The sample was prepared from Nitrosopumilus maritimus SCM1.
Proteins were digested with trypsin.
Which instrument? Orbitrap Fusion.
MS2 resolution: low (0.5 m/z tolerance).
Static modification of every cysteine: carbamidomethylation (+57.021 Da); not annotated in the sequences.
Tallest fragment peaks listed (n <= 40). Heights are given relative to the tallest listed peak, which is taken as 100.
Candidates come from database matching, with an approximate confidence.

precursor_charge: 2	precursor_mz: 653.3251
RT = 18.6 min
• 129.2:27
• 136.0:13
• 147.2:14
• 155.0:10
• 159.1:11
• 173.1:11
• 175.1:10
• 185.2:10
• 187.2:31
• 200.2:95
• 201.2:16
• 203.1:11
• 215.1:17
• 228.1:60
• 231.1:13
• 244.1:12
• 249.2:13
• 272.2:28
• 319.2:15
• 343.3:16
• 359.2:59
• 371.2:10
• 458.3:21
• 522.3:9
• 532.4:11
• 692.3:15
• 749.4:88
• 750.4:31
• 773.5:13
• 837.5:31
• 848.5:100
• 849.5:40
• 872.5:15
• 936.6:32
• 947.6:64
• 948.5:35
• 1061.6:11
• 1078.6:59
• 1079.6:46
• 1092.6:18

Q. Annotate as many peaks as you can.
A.
m/z 175.1: y1
m/z 200.2: a2
m/z 228.1: b2
m/z 244.1: y2-H2O
m/z 319.2: y3
m/z 359.2: b3
m/z 458.3: b4
m/z 532.4: y6
m/z 692.3: y7
m/z 749.4: y8
m/z 750.4: y8 iso1
m/z 848.5: y9
m/z 849.5: y9 iso1
m/z 947.6: y10
m/z 948.5: y10 iso1
m/z 1061.6: y11-NH3
m/z 1078.6: y11
m/z 1079.6: y11 iso1

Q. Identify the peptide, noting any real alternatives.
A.
1) NIMVVGCGGVGSR	secure, 99%